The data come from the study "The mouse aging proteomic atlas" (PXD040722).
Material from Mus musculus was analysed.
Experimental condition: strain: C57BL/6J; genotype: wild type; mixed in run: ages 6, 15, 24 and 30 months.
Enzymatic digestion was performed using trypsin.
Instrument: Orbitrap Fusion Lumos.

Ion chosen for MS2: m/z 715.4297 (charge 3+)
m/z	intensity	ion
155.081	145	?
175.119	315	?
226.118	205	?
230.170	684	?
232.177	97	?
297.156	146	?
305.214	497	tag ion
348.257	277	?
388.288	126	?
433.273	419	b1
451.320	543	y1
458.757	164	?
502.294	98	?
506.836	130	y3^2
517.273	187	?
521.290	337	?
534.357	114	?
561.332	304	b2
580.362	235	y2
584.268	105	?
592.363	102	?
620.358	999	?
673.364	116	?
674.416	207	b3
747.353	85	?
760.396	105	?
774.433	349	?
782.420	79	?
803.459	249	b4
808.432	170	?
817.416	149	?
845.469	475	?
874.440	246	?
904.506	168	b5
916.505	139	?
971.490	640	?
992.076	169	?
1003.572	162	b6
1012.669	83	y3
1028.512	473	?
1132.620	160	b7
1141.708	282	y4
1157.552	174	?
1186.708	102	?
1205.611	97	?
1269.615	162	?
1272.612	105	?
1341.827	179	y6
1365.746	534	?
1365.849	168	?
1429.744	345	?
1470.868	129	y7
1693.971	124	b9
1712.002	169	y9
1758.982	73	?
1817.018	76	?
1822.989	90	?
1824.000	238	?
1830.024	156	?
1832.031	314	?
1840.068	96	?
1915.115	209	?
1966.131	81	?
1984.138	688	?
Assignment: [+304.2071]-QQLETVEK[+304.2071]EK[+304.2071], 99%
Modifications: a TMTpro tag on the N-terminus, a TMTpro tag on K8 and a TMTpro tag on K10; Formula: C76[13C]21H165N17[15N]6O29; Calculated mass: 2143.2670 Da; Explained intensity: 27%; Backbone bonds with an ion: 9 of 9; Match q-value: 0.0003; Measured neutral mass: 2143.267 Da; Residues the ladder does not order: none